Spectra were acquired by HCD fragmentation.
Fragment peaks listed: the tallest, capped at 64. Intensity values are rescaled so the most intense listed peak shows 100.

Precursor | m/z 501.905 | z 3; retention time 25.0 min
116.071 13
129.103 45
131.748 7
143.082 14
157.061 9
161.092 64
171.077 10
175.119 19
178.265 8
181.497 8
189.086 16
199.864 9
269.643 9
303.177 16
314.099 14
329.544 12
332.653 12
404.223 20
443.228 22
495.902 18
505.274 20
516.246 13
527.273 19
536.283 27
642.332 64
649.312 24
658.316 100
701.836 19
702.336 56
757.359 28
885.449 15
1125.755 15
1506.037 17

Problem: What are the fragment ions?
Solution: a2 = 161.092; b2-H2O = 171.077; y1 = 175.119; b2 = 189.086; y3 = 303.177; y4 = 404.223; y8++ = 443.228; precursor-H2O+++ = 495.902; y5 = 505.274; y10-H2O++ = 527.273; y10++ = 536.283; y6 = 642.332; y12-H2O++ = 649.312; y12++ = 658.316; y13++ = 701.836; y7 = 757.359; y8 = 885.449

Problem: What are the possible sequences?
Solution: TSDESVKDHTTAGR (firm, 99%)

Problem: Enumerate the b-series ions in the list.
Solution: b2.

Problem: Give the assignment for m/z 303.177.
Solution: The peak at m/z 303.177 is assigned to y3, which represents the last 3 residues (AGR), charge 1+.

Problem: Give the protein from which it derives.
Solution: Protein sel-1 homolog 1 (SEL1L, Q9UBV2), residues 40 to 53.

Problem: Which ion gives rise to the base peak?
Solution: For m/z 658.316, the assignment is y12++: the last 12 residues (DESVKDHTTAGR), charge 2+.